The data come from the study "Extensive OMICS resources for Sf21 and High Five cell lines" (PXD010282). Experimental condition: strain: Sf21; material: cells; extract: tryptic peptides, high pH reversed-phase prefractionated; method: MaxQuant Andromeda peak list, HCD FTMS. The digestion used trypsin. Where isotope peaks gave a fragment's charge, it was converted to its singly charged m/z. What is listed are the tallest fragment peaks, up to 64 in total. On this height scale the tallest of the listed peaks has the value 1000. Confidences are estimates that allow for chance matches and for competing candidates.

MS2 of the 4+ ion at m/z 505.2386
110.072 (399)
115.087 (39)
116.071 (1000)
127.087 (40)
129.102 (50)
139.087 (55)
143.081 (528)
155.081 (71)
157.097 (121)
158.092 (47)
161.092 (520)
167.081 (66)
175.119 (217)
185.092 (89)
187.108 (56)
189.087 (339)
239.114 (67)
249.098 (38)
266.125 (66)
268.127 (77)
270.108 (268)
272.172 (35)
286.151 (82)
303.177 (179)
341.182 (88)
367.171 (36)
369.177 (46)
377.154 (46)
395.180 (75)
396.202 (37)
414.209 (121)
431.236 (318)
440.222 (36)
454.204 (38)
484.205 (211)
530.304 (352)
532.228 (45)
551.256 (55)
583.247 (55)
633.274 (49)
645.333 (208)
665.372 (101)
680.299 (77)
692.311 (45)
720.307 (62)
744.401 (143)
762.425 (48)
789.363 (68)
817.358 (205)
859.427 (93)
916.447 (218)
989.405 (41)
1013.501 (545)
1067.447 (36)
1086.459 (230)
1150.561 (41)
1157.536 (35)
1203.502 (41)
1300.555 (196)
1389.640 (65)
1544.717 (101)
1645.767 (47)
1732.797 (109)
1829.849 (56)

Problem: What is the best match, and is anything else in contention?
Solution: STPSTHQEHPGDVDVQQR [0.99]

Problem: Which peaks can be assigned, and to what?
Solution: 175.119 y1; 303.177 y2; 431.236 y3; 530.304 y4; 645.333 y5; 744.401 y6; 859.427 y7; 916.447 y8; 1013.501 y9; 1150.561 y10; 1544.717 y13; 1645.767 y14; 1732.797 y15; 1829.849 y16; 189.087 b2; 158.092 y1-17; 286.151 y2-17; 414.209 y3-17; 1389.640 y12-18; 268.127 b3-18; 161.092 a2; 127.087 int. PG-28; 155.081 int. PG; 157.097 int. PS-28; 167.081 int. PS-18; 185.092 int. PS; 239.114 int. TH; 266.125 int. HQ; 270.108 int. PGD; 367.171 int. THQ; 369.177 int. PGDV; 454.204 int. STHQ; 484.205 int. PGDVD; 532.228 int. HQEH; 551.256 int. PSTHQ; 680.299 int. PSTHQE; 110.072 imm. H

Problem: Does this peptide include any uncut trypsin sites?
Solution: Zero missed sites.

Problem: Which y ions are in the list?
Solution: y1, y2, y3, y4, y5, y6, y7, y8, y9, y10, y13, y14, y15 and y16.